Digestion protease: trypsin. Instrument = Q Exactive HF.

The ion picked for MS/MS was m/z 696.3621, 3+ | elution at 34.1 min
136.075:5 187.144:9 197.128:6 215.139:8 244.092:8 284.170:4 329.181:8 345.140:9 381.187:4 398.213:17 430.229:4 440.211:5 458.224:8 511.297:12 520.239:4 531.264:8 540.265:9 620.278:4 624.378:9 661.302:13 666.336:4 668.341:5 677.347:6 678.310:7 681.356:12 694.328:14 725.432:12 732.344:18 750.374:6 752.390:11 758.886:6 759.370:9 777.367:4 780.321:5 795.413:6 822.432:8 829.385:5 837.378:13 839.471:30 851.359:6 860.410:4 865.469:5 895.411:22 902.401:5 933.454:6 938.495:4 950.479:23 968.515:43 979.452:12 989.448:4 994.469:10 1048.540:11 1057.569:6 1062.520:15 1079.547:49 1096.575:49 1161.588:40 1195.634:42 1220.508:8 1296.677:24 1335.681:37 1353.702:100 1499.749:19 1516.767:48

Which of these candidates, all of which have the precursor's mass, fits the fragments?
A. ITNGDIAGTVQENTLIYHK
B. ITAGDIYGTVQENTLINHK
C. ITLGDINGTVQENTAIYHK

Answer: B (ITAGDIYGTVQENTLINHK). Matches among the b and y ions: 3 for A, 16 for B and 2 for C.

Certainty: confident
Peak assignments: {"immonium Y": 136.075, "a2": 187.144, "b2-H2O": 197.128, "b2": 215.139, "internal EN": 244.092, "y2": 284.170, "internal TVQ": 329.181, "internal ENT": 345.140, "y3-NH3": 381.187, "y3": 398.213, "a5": 430.229, "b5-H2O": 440.211, "b5": 458.224, "y4": 511.297, "y5": 624.378, "y12^2": 677.347, "y6": 725.432, "y13-NH3^2": 750.374, "y13^2": 758.886, "y7-NH3": 822.432, "y7": 839.471, "y8": 968.515, "y9-NH3": 1079.547, "y9": 1096.575, "y10": 1195.634, "y11": 1296.677, "y12-H2O": 1335.681, "y12": 1353.702, "y13-NH3": 1499.749, "y13": 1516.767}